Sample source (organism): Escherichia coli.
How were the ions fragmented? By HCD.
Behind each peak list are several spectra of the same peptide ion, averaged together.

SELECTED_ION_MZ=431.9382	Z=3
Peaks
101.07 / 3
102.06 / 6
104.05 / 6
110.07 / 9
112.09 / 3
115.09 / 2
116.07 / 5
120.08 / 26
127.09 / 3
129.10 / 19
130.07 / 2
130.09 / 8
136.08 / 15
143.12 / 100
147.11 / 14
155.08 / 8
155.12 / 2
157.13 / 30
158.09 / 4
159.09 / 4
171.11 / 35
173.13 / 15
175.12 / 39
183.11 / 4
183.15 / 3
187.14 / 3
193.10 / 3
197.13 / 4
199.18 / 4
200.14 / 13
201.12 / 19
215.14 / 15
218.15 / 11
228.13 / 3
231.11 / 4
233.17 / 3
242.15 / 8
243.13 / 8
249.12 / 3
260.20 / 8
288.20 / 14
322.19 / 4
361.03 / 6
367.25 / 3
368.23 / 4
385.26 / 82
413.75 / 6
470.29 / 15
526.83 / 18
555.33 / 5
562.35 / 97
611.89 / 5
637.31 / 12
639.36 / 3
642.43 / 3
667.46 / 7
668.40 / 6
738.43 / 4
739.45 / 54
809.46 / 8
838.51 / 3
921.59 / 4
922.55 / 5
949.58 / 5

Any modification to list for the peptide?
No.

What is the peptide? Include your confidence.
#1 AVALLAVRDPLR (confidence 0.99)

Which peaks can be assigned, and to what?
175.12 [y1+], 288.20 [y2+], 385.26 [y3+], 413.75 [y7++], 470.29 [y8++], 526.83 [y9++], 562.35 [y10++], 611.89 [y11++], 171.11 [b2+], 242.15 [b3+], 158.09 [y1-NH3+], 367.25 [y3-H2O+], 368.23 [y3-NH3+], 639.36 [y5-NH3+], 738.43 [y6-NH3+], 809.46 [y7-NH3+], 922.55 [y8-NH3+], 143.12 [a2+], 112.09 [Imm-R-NH3]

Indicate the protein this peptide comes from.
Copper-exporting P-type ATPase (copA, Q59385), residues 641 to 652.

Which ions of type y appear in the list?
y1, y2, y3, y7, y8, y9, y10 and y11.